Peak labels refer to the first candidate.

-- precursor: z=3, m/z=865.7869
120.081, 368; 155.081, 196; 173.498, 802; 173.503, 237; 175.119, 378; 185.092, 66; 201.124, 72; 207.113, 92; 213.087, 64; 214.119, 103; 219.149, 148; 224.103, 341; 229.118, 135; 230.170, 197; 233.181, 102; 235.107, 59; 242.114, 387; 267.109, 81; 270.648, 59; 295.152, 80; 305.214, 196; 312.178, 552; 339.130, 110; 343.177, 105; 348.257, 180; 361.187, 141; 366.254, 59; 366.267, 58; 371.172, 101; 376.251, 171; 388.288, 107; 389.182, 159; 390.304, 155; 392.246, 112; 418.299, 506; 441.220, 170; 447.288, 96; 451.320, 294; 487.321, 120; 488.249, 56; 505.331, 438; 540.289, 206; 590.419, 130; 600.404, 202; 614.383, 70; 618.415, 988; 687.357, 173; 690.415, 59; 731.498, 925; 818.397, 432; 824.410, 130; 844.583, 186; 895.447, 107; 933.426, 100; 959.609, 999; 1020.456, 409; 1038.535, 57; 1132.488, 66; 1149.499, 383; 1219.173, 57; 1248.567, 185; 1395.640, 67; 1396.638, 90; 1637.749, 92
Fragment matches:
- y1 +R, 175.119
- y2 +H, 312.178
- y3 +E, 441.220
- y4 +V, 540.289
- y4^2+, 270.648
- y5 +F, 687.357
- y6 +M, 818.397
- y7 +D, 933.426
- y8 +S, 1020.456
- y9 +E, 1149.499
- y10 +V, 1248.567
- y11 +F, 1395.640
- b1 +[TMTpro]-I, 418.299
- b2 +S, 505.331
- b3 +L, 618.415
- b4 +L, 731.498
- b5 +L, 844.583
- b6 +D, 959.609
- y2-17, 295.152
- b2-18, 487.321
- b3-18, 600.404
- a1, 390.304
- a3, 590.419
- PG internal, 155.081
- DP-28 internal, 185.092
- SL internal, 201.124
- SF-28 internal, 207.113
- DP internal, 213.087
- PGS-18 internal, 224.103
- LD internal, 229.118
- SF internal, 235.107
- PGS internal, 242.114
- EH internal, 267.109
- PGSF internal, 389.182
- PGSFV internal, 488.249
- F immonium, 120.081
- tag ion, 305.214
- y11 iso1, 1396.638
Ranked matches:
#1 [TMTpro]-ISLLLDPGSFVESDMFVEHR, 99%
PTMs: a TMTpro tag on the N-terminus
Elemental formula: C111[13C]7H184N26[15N]2O35S
Share of listed intensity explained: 73%
Bonds covered: 17 of 19
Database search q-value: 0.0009
Source protein: Propionyl-CoA carboxylase beta chain, mitochondrial (Pccb, A6I2G1)
Position in protein: 72-91
Residues the ladder does not order: P7-S9

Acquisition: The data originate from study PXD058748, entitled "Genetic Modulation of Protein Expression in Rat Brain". Taxon: Rattus norvegicus. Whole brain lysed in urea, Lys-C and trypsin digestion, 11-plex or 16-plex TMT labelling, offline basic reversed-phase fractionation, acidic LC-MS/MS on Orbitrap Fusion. Cleavage enzyme: trypsin. MS2 spectra: HCD, acquired on Orbitrap Fusion.